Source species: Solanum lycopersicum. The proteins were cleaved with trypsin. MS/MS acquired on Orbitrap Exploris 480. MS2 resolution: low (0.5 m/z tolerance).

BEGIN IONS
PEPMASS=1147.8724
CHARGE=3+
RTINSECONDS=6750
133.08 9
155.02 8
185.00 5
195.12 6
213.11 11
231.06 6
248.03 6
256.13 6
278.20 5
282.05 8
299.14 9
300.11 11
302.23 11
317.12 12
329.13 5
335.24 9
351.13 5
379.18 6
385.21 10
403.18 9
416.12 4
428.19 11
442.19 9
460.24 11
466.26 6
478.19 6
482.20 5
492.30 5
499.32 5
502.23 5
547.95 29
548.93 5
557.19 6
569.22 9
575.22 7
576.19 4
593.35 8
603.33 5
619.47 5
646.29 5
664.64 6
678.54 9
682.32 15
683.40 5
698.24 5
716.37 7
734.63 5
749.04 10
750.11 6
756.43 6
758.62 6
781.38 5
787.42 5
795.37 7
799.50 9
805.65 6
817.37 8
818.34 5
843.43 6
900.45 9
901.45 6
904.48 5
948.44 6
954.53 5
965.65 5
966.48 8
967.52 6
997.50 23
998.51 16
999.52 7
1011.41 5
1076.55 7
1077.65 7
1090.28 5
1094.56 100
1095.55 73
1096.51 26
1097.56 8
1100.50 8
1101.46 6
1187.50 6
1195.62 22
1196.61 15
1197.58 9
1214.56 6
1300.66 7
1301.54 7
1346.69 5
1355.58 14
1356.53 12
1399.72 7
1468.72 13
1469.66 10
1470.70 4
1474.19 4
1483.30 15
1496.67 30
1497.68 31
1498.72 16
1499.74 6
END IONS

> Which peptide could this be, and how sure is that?
ETSC(cam)PASGDFVISHSQELPGFTPPGSYTLTMK
Conf.: 0.99

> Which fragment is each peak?
y2 (278.20), y3 (379.18), y4 (492.30), y5 (593.35), y6 (756.43), y7 (843.43), y8 (900.45), y9 (997.50), y10 (1094.56), y10++ (547.95), y11 (1195.62), y13 (1399.72), y14 (1496.67), y14++ (749.04), y25++ (1355.58), b2 (231.06), b4 (478.19), b6 (646.29), y10-H2O (1076.55), b2-H2O (213.11), b3-H2O (300.11), b4-H2O (460.24), b5-H2O (557.19), y8 iso1 (901.45), y9 iso1 (998.51), y10 iso1 (1095.55), y11 iso1 (1196.61), y14 iso1 (1497.68)

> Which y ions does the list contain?
y2, y3, y4, y5, y6, y7, y8, y9, y10, y11, y13, y14 and y25.

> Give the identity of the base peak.
mz=1094.56; ion=y10; description=the last 10 residues (PPGSYTLTMK), charge 1+

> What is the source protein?
MD-2-related lipid-recognition domain-containing protein (LOC101249001, A0A3Q7E8A8), residues 97 to 128.

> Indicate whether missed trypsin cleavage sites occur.
There are none.